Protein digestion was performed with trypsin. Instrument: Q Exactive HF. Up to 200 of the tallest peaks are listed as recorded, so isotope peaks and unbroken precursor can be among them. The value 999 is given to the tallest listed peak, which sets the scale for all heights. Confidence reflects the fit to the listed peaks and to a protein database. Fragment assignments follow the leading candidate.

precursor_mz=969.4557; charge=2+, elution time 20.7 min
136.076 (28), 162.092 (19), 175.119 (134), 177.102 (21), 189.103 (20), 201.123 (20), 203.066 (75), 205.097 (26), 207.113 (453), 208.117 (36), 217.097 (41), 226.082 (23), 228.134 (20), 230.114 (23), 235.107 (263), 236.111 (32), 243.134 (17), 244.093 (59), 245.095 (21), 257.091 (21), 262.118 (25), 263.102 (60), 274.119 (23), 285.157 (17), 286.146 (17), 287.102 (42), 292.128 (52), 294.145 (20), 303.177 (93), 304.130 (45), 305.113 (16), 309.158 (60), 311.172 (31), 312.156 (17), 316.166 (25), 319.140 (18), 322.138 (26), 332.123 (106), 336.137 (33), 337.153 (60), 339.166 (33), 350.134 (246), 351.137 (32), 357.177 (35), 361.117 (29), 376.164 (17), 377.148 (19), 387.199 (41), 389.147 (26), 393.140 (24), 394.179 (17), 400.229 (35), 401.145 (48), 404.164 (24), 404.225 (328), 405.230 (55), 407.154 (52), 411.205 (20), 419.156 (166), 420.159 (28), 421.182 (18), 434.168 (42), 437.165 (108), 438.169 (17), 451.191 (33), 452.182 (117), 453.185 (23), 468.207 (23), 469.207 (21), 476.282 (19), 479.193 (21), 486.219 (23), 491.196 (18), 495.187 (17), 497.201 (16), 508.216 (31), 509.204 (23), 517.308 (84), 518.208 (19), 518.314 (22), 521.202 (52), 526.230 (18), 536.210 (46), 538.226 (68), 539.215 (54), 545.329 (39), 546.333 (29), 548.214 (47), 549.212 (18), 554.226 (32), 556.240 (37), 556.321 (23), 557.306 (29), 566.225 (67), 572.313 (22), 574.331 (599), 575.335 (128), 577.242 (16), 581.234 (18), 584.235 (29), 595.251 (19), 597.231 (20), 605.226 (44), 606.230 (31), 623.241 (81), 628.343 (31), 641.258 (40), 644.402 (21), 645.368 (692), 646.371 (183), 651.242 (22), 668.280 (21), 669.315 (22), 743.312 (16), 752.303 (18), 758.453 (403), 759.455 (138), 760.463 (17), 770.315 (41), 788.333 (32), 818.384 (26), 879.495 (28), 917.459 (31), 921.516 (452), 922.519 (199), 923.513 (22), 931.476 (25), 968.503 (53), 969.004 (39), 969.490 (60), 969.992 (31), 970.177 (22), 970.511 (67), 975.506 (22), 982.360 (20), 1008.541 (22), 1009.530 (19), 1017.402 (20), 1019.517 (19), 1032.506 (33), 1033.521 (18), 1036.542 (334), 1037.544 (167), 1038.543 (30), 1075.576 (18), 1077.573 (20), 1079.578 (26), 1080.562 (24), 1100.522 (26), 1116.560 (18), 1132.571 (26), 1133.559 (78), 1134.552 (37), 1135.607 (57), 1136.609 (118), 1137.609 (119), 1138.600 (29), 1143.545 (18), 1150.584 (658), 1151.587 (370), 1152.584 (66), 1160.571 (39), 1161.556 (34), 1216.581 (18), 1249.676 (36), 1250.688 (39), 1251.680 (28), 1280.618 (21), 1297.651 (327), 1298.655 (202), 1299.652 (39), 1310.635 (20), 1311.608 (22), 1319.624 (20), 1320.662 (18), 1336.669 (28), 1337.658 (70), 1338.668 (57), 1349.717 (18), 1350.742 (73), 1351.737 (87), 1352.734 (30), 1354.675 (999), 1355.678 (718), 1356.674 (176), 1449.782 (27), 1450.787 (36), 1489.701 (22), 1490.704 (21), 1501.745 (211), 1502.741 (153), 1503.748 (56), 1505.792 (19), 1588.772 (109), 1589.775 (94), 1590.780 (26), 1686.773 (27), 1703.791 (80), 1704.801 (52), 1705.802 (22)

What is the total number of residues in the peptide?
17 amino acid residues.

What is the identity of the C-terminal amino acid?
Arginine (R).

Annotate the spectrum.
136.076 -> immonium Y | 175.119 -> y1 | 177.102 -> internal FG-CO | 203.066 -> internal DS | 205.097 -> internal FG | 207.113 -> a2 | 208.117 -> a2 isotope | 217.097 -> b2-H2O | 230.114 -> internal TQ | 235.107 -> b2 | 236.111 -> b2 isotope | 262.118 -> internal FN | 263.102 -> internal FD | 274.119 -> internal SFG-H2O | 292.128 -> internal SFG | 303.177 -> y2 | 319.140 -> internal GFN | 322.138 -> a3 | 332.123 -> b3-H2O | 350.134 -> b3 | 351.137 -> b3 isotope | 377.148 -> internal FND | 387.199 -> y3-NH3 | 393.140 -> internal NDY | 404.225 -> y3 | 405.230 -> y3 isotope | 407.154 -> internal DSFG | 419.156 -> b4-H2O | 420.159 -> b4-H2O isotope | 434.168 -> internal GFND | 437.165 -> b4 | 438.169 -> b4 isotope | 497.201 -> internal FDSF | 517.308 -> y4 | 518.314 -> y4 isotope | 556.240 -> a5 | 556.321 -> y5-H2O | 557.306 -> y5-NH3 | 566.225 -> b5-H2O | 574.331 -> y5 | 575.335 -> y5 isotope | 584.235 -> b5 | 623.241 -> b6-H2O | 628.343 -> y6-NH3 | 641.258 -> b6 | 645.368 -> y6 | 646.371 -> y6 isotope | 758.453 -> y7 | 759.455 -> y7 isotope | 760.463 -> y7 2nd isotope | 770.315 -> b7-H2O | 921.516 -> y8 | 922.519 -> y8 isotope | 1017.402 -> b9 | 1019.517 -> y9-NH3 | 1036.542 -> y9 | 1037.544 -> y9 isotope | 1038.543 -> y9 2nd isotope | 1132.571 -> y10-H2O | 1133.559 -> y10-NH3 | 1150.584 -> y10 | 1151.587 -> y10 isotope | 1152.584 -> y10 2nd isotope | 1280.618 -> y11-NH3 | 1297.651 -> y11 | 1298.655 -> y11 isotope | 1299.652 -> y11 2nd isotope | 1336.669 -> y12-H2O | 1337.658 -> y12-NH3 | 1338.668 -> y12-NH3 isotope | 1354.675 -> y12 | 1355.678 -> y12 isotope | 1356.674 -> y12 2nd isotope | 1501.745 -> y13 | 1502.741 -> y13 isotope | 1503.748 -> y13 2nd isotope | 1588.772 -> y14 | 1589.775 -> y14 isotope | 1590.780 -> y14 2nd isotope | 1686.773 -> y15-NH3 | 1703.791 -> y15 | 1704.801 -> y15 isotope | 1705.802 -> y15 2nd isotope

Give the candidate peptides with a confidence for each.
SFDSFGFNDYLAGLTQR
Conf.: almost certain

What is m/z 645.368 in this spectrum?
The annotation at m/z 645.368 is y6, which stands for the last 6 residues (AGLTQR), charge 1+.